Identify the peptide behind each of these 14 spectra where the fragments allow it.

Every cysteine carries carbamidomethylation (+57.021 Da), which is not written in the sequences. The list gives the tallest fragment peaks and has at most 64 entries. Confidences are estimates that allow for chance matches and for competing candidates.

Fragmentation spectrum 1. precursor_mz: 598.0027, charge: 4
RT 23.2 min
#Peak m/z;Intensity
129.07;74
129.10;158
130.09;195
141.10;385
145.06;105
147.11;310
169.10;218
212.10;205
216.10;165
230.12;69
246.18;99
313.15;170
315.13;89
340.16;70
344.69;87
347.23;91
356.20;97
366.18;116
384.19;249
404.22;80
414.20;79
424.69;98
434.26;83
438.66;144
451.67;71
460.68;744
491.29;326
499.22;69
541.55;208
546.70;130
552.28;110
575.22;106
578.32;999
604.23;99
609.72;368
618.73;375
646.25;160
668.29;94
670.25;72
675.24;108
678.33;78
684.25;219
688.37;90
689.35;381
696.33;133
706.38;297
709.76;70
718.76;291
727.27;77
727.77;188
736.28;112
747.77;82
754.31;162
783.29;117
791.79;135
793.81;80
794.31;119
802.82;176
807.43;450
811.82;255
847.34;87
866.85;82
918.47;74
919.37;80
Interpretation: no peptide assigned
Measured neutral mass: 2387.982 Da

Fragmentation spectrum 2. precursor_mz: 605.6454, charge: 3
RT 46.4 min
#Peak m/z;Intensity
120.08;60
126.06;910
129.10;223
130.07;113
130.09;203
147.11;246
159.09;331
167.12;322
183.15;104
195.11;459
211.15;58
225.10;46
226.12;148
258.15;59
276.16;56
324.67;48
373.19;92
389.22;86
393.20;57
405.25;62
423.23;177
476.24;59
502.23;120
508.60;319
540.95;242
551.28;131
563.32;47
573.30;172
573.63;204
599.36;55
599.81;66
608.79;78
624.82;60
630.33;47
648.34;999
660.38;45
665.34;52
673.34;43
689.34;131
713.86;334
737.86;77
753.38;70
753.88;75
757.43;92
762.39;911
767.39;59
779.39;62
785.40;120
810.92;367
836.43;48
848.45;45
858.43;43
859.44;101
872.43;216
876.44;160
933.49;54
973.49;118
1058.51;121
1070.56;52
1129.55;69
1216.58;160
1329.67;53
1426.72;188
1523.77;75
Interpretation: unknown
Measured neutral mass: 1813.914 Da

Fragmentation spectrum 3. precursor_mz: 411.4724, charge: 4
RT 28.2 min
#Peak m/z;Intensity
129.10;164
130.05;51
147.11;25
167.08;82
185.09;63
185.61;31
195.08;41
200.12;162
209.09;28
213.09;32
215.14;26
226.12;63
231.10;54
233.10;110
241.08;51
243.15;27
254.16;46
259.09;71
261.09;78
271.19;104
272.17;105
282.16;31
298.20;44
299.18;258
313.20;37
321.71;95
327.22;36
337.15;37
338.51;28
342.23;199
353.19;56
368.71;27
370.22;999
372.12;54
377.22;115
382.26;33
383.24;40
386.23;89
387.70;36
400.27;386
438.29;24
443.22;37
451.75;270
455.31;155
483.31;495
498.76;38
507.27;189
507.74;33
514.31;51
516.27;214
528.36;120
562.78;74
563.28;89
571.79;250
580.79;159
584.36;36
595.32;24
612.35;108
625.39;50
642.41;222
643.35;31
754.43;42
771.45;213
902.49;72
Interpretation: unidentified
Measured neutral mass: 1641.860 Da

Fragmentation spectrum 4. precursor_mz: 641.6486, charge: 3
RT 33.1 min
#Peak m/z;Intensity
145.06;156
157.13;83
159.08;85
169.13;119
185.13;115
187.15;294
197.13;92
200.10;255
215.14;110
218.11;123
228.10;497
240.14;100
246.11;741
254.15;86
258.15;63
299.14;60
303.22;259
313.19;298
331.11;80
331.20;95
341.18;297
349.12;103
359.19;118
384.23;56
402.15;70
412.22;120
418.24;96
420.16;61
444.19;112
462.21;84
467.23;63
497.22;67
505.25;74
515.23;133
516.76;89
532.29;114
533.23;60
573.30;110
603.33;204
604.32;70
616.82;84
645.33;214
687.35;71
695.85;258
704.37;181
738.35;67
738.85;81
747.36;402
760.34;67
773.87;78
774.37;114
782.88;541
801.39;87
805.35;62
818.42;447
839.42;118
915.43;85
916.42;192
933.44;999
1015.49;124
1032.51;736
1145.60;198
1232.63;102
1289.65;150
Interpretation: unknown
Measured neutral mass: 1921.924 Da

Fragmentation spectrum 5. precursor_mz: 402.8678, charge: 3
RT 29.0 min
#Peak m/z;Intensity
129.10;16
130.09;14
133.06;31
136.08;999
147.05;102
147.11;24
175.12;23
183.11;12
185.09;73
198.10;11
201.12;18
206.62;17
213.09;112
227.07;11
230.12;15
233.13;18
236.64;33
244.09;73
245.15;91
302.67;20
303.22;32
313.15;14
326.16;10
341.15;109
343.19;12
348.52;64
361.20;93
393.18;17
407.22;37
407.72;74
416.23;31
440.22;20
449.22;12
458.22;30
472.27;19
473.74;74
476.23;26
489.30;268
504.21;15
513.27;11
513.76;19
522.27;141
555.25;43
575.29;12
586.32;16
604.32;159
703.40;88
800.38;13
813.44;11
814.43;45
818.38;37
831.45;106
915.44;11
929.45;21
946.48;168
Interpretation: unassigned
Measured neutral mass: 1205.582 Da

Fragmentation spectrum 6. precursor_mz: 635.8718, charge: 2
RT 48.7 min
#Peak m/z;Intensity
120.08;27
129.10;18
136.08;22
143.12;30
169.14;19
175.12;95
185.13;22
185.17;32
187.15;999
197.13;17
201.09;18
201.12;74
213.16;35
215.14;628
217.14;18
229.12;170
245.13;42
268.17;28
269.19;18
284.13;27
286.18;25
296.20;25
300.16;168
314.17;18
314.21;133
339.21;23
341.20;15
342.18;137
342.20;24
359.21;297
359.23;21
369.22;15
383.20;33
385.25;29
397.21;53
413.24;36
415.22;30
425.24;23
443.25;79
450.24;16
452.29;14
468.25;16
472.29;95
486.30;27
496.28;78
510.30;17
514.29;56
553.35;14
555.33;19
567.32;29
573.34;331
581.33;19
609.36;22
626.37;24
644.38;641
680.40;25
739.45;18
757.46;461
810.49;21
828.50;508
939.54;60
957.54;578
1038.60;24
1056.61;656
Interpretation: none found
Measured neutral mass: 1269.729 Da

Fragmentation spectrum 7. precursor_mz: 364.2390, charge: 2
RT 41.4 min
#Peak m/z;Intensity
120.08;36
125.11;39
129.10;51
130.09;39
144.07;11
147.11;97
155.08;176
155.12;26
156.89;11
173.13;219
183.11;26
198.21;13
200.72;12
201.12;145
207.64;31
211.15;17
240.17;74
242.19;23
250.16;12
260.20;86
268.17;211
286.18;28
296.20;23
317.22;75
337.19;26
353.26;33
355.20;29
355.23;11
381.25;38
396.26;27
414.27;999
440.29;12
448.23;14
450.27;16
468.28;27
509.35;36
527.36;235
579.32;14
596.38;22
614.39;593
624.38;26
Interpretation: LSLPGIK (0.95)
Elemental formula: C34H62N8O9
Theoretical neutral mass: 726.4640 Da
Share of listed intensity explained: 88%
Measured neutral mass: 726.463 Da
Assignments:
y1-H2O	129.10
y1-NH3	130.09
y1	147.11
internal PG	155.08
a2	173.13
b2-H2O	183.11
b2	201.12
y4(2+)	207.64
internal LP	211.15
y2-H2O	242.19
y2	260.20
internal LPG	268.17
b3-H2O	296.20
y3	317.22
internal SLPG	355.20
internal LPGI	381.25
y4-H2O	396.26
y4	414.27
a5	440.29
b5-H2O	450.27
b5	468.28
y5	527.36
y6-H2O	596.38
y6	614.39

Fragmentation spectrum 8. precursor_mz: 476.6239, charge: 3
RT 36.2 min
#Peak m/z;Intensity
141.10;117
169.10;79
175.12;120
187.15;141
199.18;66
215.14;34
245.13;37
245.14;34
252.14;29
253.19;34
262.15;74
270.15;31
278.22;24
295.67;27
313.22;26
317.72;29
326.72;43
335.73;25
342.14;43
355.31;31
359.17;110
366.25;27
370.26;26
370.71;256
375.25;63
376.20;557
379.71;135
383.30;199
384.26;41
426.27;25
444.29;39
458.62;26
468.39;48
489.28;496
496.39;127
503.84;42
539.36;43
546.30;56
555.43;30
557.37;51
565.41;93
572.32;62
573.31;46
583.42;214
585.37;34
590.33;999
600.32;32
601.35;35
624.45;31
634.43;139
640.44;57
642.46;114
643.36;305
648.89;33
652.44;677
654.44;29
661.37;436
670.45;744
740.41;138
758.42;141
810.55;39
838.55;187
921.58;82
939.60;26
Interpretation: not identified
Measured neutral mass: 1426.850 Da

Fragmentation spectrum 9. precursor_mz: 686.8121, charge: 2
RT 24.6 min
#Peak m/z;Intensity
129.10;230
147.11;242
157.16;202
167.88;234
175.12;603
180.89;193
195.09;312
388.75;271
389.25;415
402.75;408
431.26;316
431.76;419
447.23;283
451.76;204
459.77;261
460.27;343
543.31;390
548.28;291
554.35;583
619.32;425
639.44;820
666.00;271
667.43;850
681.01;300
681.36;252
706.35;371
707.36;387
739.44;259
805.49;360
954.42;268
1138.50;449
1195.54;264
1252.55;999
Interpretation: no reliable match
Measured neutral mass: 1371.610 Da

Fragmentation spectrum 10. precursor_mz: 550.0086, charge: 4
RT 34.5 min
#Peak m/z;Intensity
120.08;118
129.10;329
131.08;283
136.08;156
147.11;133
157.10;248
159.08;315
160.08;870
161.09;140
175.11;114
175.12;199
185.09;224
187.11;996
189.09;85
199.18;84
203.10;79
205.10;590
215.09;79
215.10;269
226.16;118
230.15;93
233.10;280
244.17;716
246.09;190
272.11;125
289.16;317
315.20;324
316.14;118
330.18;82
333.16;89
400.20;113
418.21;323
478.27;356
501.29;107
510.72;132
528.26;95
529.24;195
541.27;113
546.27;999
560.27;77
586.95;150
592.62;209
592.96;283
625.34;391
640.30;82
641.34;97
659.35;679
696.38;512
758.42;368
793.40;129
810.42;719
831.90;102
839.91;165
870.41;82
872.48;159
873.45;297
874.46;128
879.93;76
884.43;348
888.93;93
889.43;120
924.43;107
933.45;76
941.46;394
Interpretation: no reliable match
Measured neutral mass: 2196.005 Da

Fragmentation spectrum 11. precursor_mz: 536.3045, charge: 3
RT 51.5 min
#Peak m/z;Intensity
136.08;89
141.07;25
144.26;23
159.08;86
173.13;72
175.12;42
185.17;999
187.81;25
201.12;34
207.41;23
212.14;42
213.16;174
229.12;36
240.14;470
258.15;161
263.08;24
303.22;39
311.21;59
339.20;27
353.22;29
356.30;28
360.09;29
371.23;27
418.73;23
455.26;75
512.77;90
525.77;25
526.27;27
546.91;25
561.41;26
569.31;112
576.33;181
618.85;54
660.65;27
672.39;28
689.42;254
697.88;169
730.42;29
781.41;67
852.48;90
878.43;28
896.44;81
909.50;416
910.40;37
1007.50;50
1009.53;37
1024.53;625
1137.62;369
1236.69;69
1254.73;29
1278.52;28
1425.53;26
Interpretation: unassigned
Measured neutral mass: 1605.892 Da

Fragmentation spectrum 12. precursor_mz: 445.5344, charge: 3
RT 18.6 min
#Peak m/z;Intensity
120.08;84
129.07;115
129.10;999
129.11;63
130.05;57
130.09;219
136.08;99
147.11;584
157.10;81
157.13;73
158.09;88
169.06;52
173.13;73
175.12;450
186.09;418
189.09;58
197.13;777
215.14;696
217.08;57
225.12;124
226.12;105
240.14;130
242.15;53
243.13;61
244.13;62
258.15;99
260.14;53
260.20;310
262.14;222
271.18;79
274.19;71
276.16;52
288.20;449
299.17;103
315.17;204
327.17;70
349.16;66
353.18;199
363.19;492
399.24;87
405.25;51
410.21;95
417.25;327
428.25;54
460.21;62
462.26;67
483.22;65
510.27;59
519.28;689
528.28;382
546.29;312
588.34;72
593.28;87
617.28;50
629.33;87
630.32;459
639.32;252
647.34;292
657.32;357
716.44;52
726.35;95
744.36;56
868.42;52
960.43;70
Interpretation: none found
Measured neutral mass: 1333.581 Da

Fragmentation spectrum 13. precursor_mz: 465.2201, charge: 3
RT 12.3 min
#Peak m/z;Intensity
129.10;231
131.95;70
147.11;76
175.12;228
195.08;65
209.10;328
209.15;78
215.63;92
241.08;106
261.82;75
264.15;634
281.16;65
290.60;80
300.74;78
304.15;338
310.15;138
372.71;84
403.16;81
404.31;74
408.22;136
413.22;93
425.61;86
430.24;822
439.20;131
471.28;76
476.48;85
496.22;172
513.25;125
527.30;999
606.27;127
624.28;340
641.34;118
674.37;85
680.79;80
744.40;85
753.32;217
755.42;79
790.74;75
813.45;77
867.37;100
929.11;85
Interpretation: no peptide assigned
Measured neutral mass: 1392.638 Da

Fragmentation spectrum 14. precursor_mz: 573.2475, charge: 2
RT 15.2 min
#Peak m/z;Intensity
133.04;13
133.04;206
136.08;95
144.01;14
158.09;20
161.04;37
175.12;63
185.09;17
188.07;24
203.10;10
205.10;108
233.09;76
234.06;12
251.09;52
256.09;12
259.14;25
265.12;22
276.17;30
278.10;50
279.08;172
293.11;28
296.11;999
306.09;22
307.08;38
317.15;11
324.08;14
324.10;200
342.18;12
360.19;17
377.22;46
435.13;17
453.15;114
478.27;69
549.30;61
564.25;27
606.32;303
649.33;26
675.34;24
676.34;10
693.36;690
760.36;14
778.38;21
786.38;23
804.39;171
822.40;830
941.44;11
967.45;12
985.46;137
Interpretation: unassigned
Measured neutral mass: 1144.480 Da

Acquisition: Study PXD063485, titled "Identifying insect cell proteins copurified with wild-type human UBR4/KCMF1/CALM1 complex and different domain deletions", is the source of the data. organism=Trichoplusia ni. Sample details: strain: High Five cells; material: purified recombinant human UBR4/KCMF1/CALM1 complex with copurified insect proteins; extract: HisTrap affinity and size-exclusion purification. Protease: trypsin. Fragmentation: HCD; instrument: Orbitrap Exploris 480.